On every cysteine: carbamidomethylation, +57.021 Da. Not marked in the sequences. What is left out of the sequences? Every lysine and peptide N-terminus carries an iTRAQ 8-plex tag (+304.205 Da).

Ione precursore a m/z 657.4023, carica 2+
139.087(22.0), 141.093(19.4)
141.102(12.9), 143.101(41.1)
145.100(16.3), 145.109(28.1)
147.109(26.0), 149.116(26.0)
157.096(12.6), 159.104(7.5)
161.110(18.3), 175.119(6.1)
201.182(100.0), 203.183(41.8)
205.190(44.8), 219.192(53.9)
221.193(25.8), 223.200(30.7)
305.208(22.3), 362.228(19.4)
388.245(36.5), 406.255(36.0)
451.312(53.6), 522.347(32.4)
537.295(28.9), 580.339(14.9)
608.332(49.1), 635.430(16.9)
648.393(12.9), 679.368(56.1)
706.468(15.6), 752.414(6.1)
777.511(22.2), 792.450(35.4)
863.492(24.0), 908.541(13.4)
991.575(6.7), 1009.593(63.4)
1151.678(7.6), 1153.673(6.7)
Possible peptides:
#1 TMAALAK 99%
Formula: C44[13C]14H104N14[15N]2O15S
Calculated mass: 1312.7998 Da
Share of listed intensity explained: 39%
Cleavages seen: 6 of 6
Protein match: cAMP-dependent protein kinase type I-alpha regulatory subunit (A0A6G6C405)
Protein's organism: Ctenopharyngodon idella
Precursor neutral mass: 1312.790 Da
Marked peaks: 679.368 [b4], 451.312 [y1], 608.332 [b3], 406.255 [b1], 792.450 [b5], 522.347 [y2], 537.295 [b2], 863.492 [b6], 305.208 [tag ion], 777.511 [y5], 635.430 [y3], 706.468 [y4], 580.339 [a3], 908.541 [y6], 648.393 [p-H2O^2]

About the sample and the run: Protease for the digest: trypsin. Recorded on Q Exactive.